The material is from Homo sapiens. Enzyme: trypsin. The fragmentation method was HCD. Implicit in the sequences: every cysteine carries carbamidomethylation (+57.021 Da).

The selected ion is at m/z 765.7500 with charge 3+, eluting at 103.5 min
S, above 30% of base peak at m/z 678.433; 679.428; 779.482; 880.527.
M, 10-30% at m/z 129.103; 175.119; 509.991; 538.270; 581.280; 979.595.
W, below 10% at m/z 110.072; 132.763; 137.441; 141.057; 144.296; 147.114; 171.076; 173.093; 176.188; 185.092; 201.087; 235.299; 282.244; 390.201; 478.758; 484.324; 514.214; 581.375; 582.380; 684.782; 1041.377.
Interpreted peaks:
  175.119 y1 +R
  484.324 y4 +PLV
  581.375 y5 +P
  678.433 y6 +P
  779.482 y7 +T
  880.527 y8 +T
  979.595 y9 +V
  201.087 b2 +EA
  173.093 a2
  582.380 y5 isotope
Sequence: EATAQKPTGSVGSTVTTPPPLVR at M+1
Confidence: fairly high, 85%
PTMs: none
Chemical formula: C99H168N28O34
Theoretical neutral mass: 2293.2278 Da
Matched intensity: 55%
Bonds covered: 8 of 22
Source protein: Transcriptional repressor p66-alpha (GATAD2A, Q86YP4)
Location: 173-195
Organism: Homo sapiens
Observed mass: 2294.228 Da (M+1 peak)
Residues whose order the peaks leave open: E1-A2, T3-T14, P20-V22